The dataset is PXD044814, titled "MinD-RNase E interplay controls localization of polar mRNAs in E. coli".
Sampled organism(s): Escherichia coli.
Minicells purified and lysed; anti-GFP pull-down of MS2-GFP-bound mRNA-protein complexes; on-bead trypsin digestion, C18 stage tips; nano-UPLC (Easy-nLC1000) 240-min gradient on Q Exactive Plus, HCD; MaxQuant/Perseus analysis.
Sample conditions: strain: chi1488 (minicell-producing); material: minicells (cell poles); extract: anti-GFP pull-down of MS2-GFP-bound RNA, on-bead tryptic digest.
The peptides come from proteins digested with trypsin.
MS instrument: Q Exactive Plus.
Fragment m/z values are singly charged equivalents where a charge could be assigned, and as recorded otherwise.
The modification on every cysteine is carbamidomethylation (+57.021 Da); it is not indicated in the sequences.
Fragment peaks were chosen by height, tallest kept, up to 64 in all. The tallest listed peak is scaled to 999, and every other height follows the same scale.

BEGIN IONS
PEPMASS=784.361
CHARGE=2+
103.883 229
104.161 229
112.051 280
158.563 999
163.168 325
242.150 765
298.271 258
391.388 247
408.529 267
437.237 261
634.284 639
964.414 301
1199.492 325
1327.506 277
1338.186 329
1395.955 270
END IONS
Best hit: LQQYAACENTNAGK 60% / something unlisted 40%
Neutral mass: 1566.707 Da
Fragment assignments: 242.150 [b(2)], 964.414 [b(8)]